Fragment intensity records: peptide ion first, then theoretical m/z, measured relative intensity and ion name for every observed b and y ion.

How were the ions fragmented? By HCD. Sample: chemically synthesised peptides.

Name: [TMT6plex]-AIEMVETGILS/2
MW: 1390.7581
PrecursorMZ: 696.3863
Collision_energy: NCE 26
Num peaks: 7
219.134 16 y2
674.374 14 b4
773.443 31 b5
902.485 34 b6
1003.533 12 b7
1060.555 100 b8
1173.639 49 b9

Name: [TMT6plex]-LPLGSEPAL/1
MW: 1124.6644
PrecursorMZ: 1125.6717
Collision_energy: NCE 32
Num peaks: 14
203.139 4 y2
300.192 27 y3
343.254 100 b1
429.234 2 y4
440.307 11 b2
553.391 24 b3
573.288 1 y6
610.413 17 b4
686.372 1 y7
697.445 22 b5
783.425 44 y8
826.487 65 b6
923.540 4 b7
994.577 7 b8

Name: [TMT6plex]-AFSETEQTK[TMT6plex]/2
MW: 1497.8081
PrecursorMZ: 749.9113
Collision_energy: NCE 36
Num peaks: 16
301.207 100 b1
376.276 74 y1
448.276 63 b2
477.323 64 y2
535.308 25 b3
605.382 44 y3
664.350 61 b4
734.425 34 y4
765.398 14 b5
835.472 48 y5
894.441 51 b6
964.515 28 y6
1022.499 53 b7
1051.547 47 y7
1123.547 25 b8
1198.615 61 y8

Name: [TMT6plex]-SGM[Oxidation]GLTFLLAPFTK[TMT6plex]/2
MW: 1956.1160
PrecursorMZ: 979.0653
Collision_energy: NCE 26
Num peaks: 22
317.202 7 b1
374.224 2 b2
376.276 19 y1
477.323 13 y2
521.259 6 b3
624.392 2 y3
691.365 15 b5
721.445 100 y4
792.482 42 y5
820.968 1 y13(2+)
905.566 25 y6
939.481 12 b7
1018.650 12 y7
1052.565 20 b8
1165.649 30 b9
1236.686 43 b10
1266.766 9 y9
1379.850 2 y10
1436.871 3 y11
1480.807 3 b12
1581.855 3 b13
1640.928 1 y13

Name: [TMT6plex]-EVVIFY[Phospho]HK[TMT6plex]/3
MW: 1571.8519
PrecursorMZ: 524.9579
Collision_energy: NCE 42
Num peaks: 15
257.171 41 y2(2+)
359.213 30 b1
376.276 80 y1
378.686 19 y3(2+)
452.220 12 y4(2+)
458.281 66 b2
508.762 3 y5(2+)
513.335 43 y2
557.350 100 b3
670.434 47 b4
756.364 10 y3
817.502 11 b5
903.433 7 y4
1016.517 1 y5
1060.532 2 b6

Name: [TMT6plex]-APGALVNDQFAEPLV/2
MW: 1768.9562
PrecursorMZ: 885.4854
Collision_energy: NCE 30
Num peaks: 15
231.170 23 y2
301.207 22 b1
328.223 100 y3
455.282 2 b3
457.266 4 y4
526.319 14 b4
639.403 37 b5
738.471 35 b6
852.514 10 b7
967.541 19 b8
1095.600 15 b9
1242.668 10 b10
1313.705 12 b11
1315.689 2 y12
1442.748 31 b12

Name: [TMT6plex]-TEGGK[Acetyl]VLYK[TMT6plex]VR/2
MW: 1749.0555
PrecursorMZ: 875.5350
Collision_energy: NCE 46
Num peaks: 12
175.119 100 y1
274.187 15 y2
331.218 63 b1
460.260 47 b2
517.282 21 b3
574.303 26 b4
631.445 6 y3
744.409 69 b5
794.509 4 y4
843.477 23 b6
907.593 6 y5
956.561 10 b7